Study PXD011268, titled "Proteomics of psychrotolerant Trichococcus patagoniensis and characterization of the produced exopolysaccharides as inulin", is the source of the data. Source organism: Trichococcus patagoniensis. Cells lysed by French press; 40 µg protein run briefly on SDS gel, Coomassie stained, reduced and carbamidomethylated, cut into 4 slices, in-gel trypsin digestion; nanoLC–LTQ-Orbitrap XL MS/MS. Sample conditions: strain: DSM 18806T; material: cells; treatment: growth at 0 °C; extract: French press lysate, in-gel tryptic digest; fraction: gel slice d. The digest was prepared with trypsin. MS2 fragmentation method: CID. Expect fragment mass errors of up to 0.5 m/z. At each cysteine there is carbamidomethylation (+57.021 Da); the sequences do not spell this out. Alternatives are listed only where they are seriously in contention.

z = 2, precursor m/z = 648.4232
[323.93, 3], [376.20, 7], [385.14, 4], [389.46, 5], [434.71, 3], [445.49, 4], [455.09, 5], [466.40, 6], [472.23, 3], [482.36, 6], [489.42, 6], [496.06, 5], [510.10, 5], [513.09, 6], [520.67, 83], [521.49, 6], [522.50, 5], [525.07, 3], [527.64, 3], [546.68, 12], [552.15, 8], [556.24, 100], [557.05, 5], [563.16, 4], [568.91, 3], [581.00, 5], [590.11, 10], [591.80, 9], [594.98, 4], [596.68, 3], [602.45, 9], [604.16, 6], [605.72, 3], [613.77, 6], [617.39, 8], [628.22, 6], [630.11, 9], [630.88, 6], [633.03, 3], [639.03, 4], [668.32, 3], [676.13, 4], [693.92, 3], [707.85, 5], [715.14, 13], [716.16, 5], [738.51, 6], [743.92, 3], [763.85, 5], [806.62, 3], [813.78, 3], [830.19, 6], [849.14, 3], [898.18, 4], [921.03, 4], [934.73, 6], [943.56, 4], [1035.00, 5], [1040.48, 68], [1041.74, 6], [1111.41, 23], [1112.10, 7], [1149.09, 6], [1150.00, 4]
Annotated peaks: 376.20 [y3], 489.42 [y4], 520.67 [y9++], 556.24 [y10++], 591.80 [y11++], 602.45 [y5], 715.14 [y6], 716.16 [y6 13C], 943.56 [y8], 1040.48 [y9], 1111.41 [y10]
Putative IDs:
* LAAPLDLLITKK (confidence 99%)
Monoisotopic mass: 1294.8224 Da; Precursor error: +7.3 ppm; Explained intensity: 55%; Organism: Trichococcus patagoniensis; Precursor neutral mass: 1294.832 Da